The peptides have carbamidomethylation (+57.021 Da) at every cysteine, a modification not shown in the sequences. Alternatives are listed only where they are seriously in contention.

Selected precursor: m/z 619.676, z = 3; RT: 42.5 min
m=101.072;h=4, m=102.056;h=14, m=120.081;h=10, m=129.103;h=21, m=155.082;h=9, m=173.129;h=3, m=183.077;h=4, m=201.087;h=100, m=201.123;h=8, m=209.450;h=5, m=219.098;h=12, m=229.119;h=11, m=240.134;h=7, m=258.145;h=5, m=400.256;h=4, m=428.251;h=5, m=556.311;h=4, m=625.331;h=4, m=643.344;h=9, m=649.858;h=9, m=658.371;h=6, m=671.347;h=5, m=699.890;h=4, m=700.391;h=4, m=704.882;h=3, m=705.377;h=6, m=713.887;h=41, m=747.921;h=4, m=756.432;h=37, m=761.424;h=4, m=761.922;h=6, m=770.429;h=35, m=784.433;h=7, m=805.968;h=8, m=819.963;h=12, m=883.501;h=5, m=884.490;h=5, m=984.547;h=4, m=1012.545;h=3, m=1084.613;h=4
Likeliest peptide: KEGIQSISALRDQLVEA
Confidence: 99%
Elemental formula: C79H137N23O28 | Matched intensity: 78% | Order not shown by the fragments: K1-E2, G3-I4, S8-D12
Fragment matches: 101.072 (Q immonium); 102.056 (E immonium); 173.129 (int SI-CO); 201.087 (y2-H2O); 201.123 (int SI); 219.098 (y2); 229.119 (int VE); 240.134 (b2-H2O); 258.145 (b2); 400.256 (a4); 428.251 (b4); 556.311 (b5); 625.331 (b6-H2O); 643.344 (b6); 649.858 (b12 2+); 704.882 (b13-H2O 2+); 705.377 (b13-NH3 2+); 713.887 (b13 2+); 756.432 (b7); 761.424 (b14-H2O 2+); 761.922 (b14-NH3 2+); 770.429 (b14 2+); 819.963 (b15 2+); 884.490 (b16 2+)

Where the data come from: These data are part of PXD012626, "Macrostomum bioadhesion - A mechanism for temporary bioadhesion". The biological material was derived from Macrostomum lignano. Sample details: strain: DV1; material: tail tissue; extract: deglycosylated. The digestion used Lys-N. Fragmentation: HCD; instrument: Q Exactive.